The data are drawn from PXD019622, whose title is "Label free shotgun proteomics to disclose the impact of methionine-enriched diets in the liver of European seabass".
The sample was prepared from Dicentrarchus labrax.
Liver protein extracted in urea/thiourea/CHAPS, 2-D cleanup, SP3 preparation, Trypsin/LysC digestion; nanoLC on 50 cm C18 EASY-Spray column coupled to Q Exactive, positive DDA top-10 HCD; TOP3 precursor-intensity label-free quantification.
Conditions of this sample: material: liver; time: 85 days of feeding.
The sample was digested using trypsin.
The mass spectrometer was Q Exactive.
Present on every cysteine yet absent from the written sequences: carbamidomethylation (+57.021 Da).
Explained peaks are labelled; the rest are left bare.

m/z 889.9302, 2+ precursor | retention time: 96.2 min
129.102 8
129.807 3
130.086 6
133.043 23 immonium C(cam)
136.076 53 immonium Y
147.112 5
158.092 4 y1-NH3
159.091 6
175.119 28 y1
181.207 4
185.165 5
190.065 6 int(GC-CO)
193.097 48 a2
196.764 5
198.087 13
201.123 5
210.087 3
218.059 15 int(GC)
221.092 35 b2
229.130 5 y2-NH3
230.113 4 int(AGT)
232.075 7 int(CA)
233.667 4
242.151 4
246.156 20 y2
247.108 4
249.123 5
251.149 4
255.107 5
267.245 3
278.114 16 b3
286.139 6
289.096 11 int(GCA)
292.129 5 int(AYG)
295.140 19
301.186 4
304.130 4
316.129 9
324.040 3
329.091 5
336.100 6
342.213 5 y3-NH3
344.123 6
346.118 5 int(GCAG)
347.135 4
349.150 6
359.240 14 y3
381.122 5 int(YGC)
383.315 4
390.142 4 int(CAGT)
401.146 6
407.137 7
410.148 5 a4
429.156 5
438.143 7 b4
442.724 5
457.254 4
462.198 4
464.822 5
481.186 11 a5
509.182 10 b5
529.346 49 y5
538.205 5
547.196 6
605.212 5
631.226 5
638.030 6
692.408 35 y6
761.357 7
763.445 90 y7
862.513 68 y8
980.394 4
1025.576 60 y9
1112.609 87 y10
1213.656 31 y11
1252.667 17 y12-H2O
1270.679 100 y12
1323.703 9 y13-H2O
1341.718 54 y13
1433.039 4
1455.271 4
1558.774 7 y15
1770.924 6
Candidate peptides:
- GYGCAGTSYVAYGLIAR (confidence 99%)
Molecular formula: C79H119N21O24S
Share of listed intensity explained: 79%
Backbone bonds with an ion: 14 of 16
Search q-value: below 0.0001
Precursor neutral mass: 1777.846 Da
Residues the ladder does not order: G1-Y2, G13-L14